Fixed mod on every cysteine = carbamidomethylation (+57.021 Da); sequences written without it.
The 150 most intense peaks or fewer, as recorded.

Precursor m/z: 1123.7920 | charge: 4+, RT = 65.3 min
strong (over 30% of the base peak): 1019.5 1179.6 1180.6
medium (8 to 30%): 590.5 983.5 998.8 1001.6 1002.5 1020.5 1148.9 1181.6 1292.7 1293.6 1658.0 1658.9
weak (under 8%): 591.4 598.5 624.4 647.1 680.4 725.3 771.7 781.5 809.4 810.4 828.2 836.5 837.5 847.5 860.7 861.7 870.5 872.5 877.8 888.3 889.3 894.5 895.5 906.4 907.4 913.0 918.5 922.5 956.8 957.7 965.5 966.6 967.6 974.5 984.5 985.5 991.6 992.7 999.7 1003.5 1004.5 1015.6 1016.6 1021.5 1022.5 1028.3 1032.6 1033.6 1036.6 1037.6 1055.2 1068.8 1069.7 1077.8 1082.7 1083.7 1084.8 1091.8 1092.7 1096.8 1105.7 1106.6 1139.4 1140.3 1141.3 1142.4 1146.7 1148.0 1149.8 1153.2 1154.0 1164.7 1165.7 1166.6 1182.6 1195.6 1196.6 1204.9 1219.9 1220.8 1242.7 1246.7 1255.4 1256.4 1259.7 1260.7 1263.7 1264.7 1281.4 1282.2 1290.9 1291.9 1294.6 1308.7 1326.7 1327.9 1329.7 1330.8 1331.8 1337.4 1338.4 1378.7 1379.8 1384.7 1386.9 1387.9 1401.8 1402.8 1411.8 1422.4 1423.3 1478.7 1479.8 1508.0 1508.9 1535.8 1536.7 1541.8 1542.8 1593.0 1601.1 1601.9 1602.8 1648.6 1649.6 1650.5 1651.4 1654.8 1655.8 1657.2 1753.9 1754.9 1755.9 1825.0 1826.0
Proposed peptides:
1. MFETFSYLPPLTDEQIAAQVDYIVANGWIPCLEFAEADK [0.90]
Modifications: only the fixed ones | Formula: C207H303N45O63S2 | Calculated monoisotopic mass: 4491.1331 Da | Precursor error: +1.3 ppm | Intensity explained: 41% | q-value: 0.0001 | Source protein: Ribulose bisphosphate carboxylase small subunit, chloroplastic 1 (RBCS1, P00873) | Taxon: Chlamydomonas reinhardtii | Measured neutral mass: 4491.139 Da | Order not shown by the fragments: M1-Y7, P9-N26, F34-K39
Fragment annotation: 590.5: y10^2, 680.4: y6, 809.4: y7, 810.4: y7+i, 906.4: b7, 907.4: b7+i, 922.5: y8, 1001.6: b8-H2O, 1002.5: b8-H2O+i, 1019.5: b8, 1020.5: b8+i, 1082.7: y9, 1083.7: y9+i, 1179.6: y10, 1180.6: y10+i, 1292.7: y11, 1293.6: y11+i, 1478.7: y12, 1479.8: y12+i, 1535.8: y13, 1536.7: y13+i

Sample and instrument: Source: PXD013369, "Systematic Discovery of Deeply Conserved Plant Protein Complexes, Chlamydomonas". The specimen is from Chlamydomonas reinhardtii. Experimental condition: run type: fraction series; material: whole cells; fraction: 50. The proteins underwent trypsin digestion. The data were collected using CID fragmentation. MS2 resolution: low (0.5 m/z tolerance).